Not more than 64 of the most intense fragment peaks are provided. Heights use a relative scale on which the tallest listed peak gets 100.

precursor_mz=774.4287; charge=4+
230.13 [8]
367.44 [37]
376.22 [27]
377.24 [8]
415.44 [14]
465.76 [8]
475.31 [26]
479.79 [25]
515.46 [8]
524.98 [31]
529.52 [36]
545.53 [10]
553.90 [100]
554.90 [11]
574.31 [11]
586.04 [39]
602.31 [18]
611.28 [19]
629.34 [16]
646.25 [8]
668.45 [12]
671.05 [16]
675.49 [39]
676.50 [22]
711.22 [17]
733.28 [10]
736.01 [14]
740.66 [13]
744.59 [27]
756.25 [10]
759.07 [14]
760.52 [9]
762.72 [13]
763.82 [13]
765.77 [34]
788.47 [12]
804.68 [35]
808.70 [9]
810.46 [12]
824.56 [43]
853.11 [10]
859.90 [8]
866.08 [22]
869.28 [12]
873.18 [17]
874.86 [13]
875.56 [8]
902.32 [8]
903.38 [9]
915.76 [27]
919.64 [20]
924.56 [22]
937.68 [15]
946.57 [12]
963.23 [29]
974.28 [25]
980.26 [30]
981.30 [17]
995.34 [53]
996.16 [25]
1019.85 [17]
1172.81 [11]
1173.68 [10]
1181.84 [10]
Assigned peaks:
367.44: y2(2+)
376.22: y1
377.24: y1 M+1
415.44: b3(2+)
479.79: b4(2+)
529.52: b5(2+)
553.90: y6(2+)
586.04: b6(2+)
629.34: b7(2+)
740.66: y9(2+)
744.59: b9(2+)
756.25: y17(3+)
804.68: y11(2+)
808.70: b11(2+)
869.28: y12(2+)
873.18: b12(2+)
919.64: y13(2+)
937.68: b13(2+)
963.23: y14(2+)
995.34: b14(2+)
1019.85: y15(2+)
1172.81: b18-18(2+)
1181.84: b18(2+)
Assignment: [+229.1629]-K[+229.1629]LEEVLSTEGAEEN[+0.9840]GNSDK[+229.1629]K[+229.1629] [98%]
Modifications: a TMT 6/10/11-plex tag on the N-terminus, a TMT 6/10/11-plex tag on K1, deamidation on N14, a TMT 6/10/11-plex tag on K19 and a TMT 6/10/11-plex tag on K20
Chemical formula: C121[13C]16H228N28[15N]4O47
Calculated mass: 3093.6853 Da
Error: +0.1 ppm
Matched intensity: 46%
Backbone bonds with an ion: 13 of 19
Source protein: Protein phosphatase 1G (PPM1G, O15355)
Residues: 521-540
Organism: Homo sapiens
Neutral mass: 3093.686 Da
Order taken from the database: K1-E3, G10-A11, G15-D18

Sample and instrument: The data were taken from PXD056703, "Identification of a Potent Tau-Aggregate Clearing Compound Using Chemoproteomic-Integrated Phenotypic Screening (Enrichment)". Sample organism: Homo sapiens. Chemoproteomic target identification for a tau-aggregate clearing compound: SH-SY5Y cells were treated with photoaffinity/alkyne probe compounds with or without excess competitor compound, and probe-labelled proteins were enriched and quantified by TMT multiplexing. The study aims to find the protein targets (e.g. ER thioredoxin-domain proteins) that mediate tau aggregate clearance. Conditions of this sample: strain: SH-SY5Y; material: cell lysate; extract: streptavidin enrichment of probe-labelled proteins. The digesting enzyme was trypsin. Spectra were recorded on Orbitrap Fusion Lumos using CID fragmentation. Expect fragment mass errors of up to 0.5 m/z.